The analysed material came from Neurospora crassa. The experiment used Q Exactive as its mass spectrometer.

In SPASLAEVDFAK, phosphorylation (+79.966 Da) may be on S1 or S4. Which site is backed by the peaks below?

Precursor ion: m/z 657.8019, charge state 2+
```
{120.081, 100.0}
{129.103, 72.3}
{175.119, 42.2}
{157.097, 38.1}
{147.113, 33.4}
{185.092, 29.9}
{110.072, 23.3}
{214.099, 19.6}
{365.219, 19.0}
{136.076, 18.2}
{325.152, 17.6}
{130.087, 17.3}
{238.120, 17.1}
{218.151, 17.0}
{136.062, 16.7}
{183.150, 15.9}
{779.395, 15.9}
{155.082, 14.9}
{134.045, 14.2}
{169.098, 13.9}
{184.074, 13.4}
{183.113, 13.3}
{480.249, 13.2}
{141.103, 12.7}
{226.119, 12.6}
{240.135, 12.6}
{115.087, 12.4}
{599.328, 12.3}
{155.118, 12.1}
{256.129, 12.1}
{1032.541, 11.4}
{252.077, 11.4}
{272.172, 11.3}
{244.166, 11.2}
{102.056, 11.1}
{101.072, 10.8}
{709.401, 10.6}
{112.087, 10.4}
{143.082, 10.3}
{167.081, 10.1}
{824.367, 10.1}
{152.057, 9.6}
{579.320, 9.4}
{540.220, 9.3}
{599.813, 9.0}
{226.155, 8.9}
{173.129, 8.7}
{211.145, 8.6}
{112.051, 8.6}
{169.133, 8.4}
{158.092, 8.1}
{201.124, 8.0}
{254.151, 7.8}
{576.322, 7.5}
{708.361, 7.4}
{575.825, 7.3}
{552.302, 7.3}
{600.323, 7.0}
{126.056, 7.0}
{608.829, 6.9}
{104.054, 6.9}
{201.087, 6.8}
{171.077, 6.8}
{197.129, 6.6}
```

Looking at b2 at 185.092 and b3 at 256.129, the match is with S4, not with S1. S4 bears the modification, and the peptide is SPAS(ph)LAEVDFAK.

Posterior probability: 90%
Not ruled out: S(ph)PASLAEVDFAK	5%
Peaks accounted for (best match): 102.056: imm. E; 120.081: imm. F; 129.103: y1-H2O; 130.087: y1-NH3; 147.113: y1; 157.097: a2; 167.081: b2-H2O; 185.092: b2; 201.124: y2-NH3; 218.151: y2; 238.120: b3-H2O; 256.129: b3; 325.152: b4-H3PO4; 365.219: y3; 480.249: y4; 579.320: y5; 708.361: y6; 779.395: y7; 1032.541: y10-H3PO4